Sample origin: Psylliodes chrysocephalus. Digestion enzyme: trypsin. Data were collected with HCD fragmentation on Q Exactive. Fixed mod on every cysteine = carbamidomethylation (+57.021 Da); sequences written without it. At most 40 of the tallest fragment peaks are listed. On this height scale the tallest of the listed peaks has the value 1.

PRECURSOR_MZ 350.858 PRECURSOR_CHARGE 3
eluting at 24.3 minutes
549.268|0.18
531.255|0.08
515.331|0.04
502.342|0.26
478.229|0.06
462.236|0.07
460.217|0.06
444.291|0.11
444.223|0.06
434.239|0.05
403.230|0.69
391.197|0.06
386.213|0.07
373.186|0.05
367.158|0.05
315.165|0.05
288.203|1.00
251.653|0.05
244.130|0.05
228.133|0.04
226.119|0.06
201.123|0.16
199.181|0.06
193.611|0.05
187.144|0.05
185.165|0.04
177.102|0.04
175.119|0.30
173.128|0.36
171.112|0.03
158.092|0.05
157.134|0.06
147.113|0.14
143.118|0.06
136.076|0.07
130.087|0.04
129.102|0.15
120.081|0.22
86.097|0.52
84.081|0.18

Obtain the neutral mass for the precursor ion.
Neutral mass: 1049.552 Da; formula: (m/z − 1.00728) × 3.

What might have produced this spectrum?
DKFSAVDIR - firm

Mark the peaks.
[(84.081, "Imm-K-NH3"), (86.097, "Imm-L/I"), (120.081, "Imm-F"), (143.118, "internal AV-CO"), (158.092, "y(1)-NH3"), (171.112, "internal AV"), (175.119, "y(1)"), (226.119, "b(2)-H2O"), (244.130, "b(2)"), (251.653, "y(4)(2+)"), (288.203, "y(2)"), (373.186, "b(3)-H2O"), (391.197, "b(3)"), (403.230, "y(3)"), (434.239, "internal KFSA"), (460.217, "b(4)-H2O"), (478.229, "b(4)"), (531.255, "b(5)-H2O"), (549.268, "b(5)")]

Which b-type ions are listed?
b2, b3, b4 and b5.

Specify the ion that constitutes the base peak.
The peak at m/z 288.203 belongs to y(2), i.e. the last 2 residues (IR), charge 1+.

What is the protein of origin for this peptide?
Small ribosomal subunit protein uS9 (PSYICH_LOCUS1641, A0A9P0G587), residues 67 to 75.